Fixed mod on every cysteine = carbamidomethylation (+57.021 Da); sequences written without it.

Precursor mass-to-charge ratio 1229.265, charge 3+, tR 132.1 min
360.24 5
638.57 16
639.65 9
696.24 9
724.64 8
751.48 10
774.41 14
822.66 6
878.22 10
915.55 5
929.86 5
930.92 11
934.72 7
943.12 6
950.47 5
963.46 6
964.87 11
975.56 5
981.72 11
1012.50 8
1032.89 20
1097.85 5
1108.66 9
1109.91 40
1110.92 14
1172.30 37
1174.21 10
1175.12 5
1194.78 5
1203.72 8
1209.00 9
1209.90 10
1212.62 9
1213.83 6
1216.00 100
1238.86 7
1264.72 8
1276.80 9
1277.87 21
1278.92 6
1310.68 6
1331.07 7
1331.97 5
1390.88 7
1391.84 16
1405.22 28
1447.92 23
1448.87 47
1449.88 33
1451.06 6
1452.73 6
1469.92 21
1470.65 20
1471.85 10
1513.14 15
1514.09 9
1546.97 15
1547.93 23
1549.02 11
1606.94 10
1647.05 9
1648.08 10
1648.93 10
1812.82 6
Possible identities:
  (carb)-MGSGTDASEFADKEPFDVLVVGGGPAGASAAIYTARK 30%
Neutral mass: 3684.773 Da
Interpreted peaks: 638.57 -> y5, 751.48 -> y6 +I, 822.66 -> y7 +A, 1108.66 -> y11, 1276.80 -> y13 +PA, 1390.88 -> y15 +GG, 696.24 -> y15^2, 1447.92 -> y16 +G, 724.64 -> y16^2, 1546.97 -> y17 +V, 774.41 -> y17^2, 929.86 -> y20^2 +VLV, 1331.07 -> y27^2, 1547.93 -> y31^2, 1212.62 -> b12, 1469.92 -> b14 +KE, 964.87 -> b18^2, 1647.05 -> y33-H2O^2, 1452.73 -> b14-NH3, 1648.08 -> b34-H2O^2

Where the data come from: Organism: Bacillus subtilis subsp. subtilis str. 168. The sample: strain: 168 trp+; material: cells; extract: Lys-C digest; method: LTQ Orbitrap Elite, CID. These are CID spectra. Expect fragment mass errors of up to 0.5 m/z.